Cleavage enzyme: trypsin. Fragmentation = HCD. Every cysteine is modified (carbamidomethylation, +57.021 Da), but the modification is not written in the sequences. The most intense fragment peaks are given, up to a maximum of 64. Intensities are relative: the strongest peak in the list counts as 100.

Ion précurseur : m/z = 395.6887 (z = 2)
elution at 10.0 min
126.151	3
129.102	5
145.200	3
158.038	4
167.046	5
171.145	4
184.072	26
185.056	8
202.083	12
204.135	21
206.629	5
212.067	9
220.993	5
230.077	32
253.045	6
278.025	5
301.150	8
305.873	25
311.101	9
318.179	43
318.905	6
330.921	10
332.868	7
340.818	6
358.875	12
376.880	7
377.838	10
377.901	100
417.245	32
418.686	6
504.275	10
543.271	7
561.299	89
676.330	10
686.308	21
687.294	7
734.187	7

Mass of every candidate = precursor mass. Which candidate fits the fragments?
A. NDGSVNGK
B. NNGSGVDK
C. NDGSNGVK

A

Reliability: 0.99
Assigned peaks: 129.102 (y1-18); 202.083 (a2); 204.135 (y2); 212.067 (b2-18); 230.077 (b2); 301.150 (y3-17); 318.179 (y3); 417.245 (y4); 504.275 (y5); 561.299 (y6); 676.330 (y7)